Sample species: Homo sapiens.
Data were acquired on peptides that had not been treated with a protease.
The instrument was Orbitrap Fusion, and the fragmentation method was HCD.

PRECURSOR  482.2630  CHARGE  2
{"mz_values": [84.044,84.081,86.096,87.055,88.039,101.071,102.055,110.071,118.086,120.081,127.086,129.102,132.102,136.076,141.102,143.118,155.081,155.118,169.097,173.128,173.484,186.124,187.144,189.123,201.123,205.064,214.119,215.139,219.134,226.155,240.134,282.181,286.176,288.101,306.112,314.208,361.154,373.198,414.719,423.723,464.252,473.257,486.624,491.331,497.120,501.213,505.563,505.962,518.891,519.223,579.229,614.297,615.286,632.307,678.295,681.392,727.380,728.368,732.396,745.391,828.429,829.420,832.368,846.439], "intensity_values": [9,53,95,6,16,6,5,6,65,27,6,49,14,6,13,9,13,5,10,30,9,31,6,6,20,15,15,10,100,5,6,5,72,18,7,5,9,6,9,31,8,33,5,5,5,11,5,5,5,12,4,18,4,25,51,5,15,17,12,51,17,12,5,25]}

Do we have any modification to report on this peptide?
Yes. Modification(s): oxidation on M3.

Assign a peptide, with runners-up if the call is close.
NVM[+15.9949]GTLLTV
Estimated confidence: very high

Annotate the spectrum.
219.134 y2 | 86.096 imm L/I | 118.086 y1 | 745.391 b7 | 473.257 prec-H2O^2+ | 186.124 a2 | 846.439 b8 | 632.307 b6 | 201.123 y2-H2O | 288.101 internal-M[+15.9949]GT-H2O | 614.297 b6-H2O | 728.368 b7-NH3 | 828.429 b8-H2O | 727.380 b7-H2O | 205.064 internal-M[+15.9949]G | 214.119 b2 | 829.420 b8-NH3 | 519.223 b5 | 732.396 y7-H2O | 501.213 b5-H2O | 215.139 internal-TL | 361.154 b3 | 306.112 internal-M[+15.9949]GT | 187.144 internal-TL-CO | 87.055 a1 | 314.208 y3-H2O | 681.392 b7-CH4SO | 615.286 b6-NH3

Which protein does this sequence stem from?
Integrator complex subunit 2 (INTS2, Q9H0H0), residues 1082 to 1090.